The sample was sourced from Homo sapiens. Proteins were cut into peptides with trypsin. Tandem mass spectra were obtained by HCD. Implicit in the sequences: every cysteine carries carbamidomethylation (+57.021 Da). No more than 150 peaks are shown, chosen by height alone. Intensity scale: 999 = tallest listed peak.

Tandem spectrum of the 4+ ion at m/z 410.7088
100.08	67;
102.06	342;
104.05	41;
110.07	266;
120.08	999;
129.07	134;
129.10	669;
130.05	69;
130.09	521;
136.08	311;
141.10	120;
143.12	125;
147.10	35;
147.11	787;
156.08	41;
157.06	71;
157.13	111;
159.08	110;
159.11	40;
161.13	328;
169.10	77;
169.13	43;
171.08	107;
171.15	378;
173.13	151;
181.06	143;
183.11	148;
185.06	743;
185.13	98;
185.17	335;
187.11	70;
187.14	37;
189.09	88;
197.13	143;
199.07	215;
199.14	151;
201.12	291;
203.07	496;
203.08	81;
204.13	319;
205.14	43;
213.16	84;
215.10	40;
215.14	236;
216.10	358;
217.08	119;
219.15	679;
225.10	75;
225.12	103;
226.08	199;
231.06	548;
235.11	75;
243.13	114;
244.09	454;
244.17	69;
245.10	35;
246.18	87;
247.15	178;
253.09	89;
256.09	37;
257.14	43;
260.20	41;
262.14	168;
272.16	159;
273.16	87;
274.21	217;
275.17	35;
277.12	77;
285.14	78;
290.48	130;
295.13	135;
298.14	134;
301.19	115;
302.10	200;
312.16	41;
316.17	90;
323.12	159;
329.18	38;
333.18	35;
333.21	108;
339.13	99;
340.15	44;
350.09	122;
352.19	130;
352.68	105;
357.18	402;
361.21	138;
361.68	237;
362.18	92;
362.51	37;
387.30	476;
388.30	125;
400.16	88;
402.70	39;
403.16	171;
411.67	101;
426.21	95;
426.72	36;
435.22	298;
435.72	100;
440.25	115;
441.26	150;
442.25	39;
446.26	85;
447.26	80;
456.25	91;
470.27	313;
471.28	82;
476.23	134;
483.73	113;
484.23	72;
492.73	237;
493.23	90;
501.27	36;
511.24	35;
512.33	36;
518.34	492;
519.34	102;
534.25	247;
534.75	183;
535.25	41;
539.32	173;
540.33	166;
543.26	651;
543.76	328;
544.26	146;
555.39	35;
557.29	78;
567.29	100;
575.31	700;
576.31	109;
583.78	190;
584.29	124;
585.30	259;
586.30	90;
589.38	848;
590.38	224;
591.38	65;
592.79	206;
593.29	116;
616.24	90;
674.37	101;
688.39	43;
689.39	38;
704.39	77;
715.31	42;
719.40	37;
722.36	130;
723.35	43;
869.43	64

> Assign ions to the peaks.
147.11: y1, 246.18: y2, 333.21: y3, 470.27: y4, 585.30: y5, 722.36: y6, 361.68: y6++, 869.43: y7, 435.22: y7++, 290.48: y7+++, 492.73: y8++, 543.26: y9++, 362.51: y9+++, 592.79: y10++, 244.09: b2, 357.18: b3, 456.25: b4, 129.10: y1-H2O, 130.09: y1-NH3, 567.29: y5-H2O, 352.68: y6-H2O++, 426.21: y7-H2O++, 483.73: y8-H2O++, 534.25: y9-H2O++, 583.78: y10-H2O++, 226.08: b2-H2O, 340.15: b3-NH3, 216.10: a2, 329.18: a3, 400.16: int(DFH), 102.06: immonium E, 110.07: immonium H, 120.08: immonium F, 245.10: b2 M+1, 362.18: y6++ M+1, 426.72: y7-H2O++ M+1, 435.72: y7++ M+1, 471.28: y4 M+1, 484.23: y8-H2O++ M+1, 493.23: y8++ M+1, 534.75: y9-H2O++ M+1, 535.25: y9-H2O++ M+2, 543.76: y9++ M+1, 544.26: y9++ M+2, 584.29: y10-H2O++ M+1, 586.30: y5 M+1, 593.29: y10++ M+1

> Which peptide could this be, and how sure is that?
NEIVVTDFHN[+0.9840]HSVK (confident)

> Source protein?
Tripartite motif-containing protein 3 (TRIM3, O75382), residues 634 to 647.

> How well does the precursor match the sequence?
The m/z calculates to 410.7073, so the error is +3.6 ppm.